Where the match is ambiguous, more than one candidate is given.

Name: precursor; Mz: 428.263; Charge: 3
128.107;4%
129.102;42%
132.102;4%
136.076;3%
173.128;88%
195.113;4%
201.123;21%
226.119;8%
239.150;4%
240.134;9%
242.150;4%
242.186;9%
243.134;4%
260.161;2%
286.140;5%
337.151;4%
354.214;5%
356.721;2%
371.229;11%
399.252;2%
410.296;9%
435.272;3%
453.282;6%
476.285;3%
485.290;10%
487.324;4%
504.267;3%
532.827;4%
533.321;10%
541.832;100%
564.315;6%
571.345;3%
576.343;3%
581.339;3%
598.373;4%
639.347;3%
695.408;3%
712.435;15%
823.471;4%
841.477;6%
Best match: SLLKEPQKVQL, firm, 99%
Mods: none | Elemental formula: C58H103N15O17 | Backbone bonds with an ion: 8 of 10 | Source protein: Neurochondrin (NCDN, Q9UBB6) | Location: 354-364 | Species: Homo sapiens | Stretches of unproven order: P6-Q7, K8-V9
Peak assignments: y9++ at 541.832; a2 at 173.128; b2 at 201.123; y6 at 712.435; int. LKE at 371.229; y8++ at 485.290; y9-NH3++ at 533.321; int. LK at 242.186; int. PQ at 226.119; y7 at 841.477; int. PQKV at 453.282; int. PQK at 354.214; y4 at 487.324; y2-H2O at 242.150; y1 at 132.102; y7-H2O at 823.471; y9-H2O++ at 532.827; y2-NH3 at 243.134; y10++ at 598.373; b10++ at 576.343; int. PQKVQ at 581.339; y8-H2O++ at 476.285; y6-NH3 at 695.408; b5 at 571.345; y6++ at 356.721; y2 at 260.161; y10+++ at 399.252

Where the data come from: This sample is of Homo sapiens origin. Recorded for this sample: run type: fraction series; strain: SK-N-MC expressing HLA-A*02:01; material: cells; health: Ewing sarcoma; treatment: interferon gamma; dose: 100 IU/mL; time: 24 h; extract: HLA class I peptides (bb7.2 immunoprecipitation); fraction: 9. These peptides were analyzed without prior protease digestion. Instrument: Orbitrap Fusion, HCD.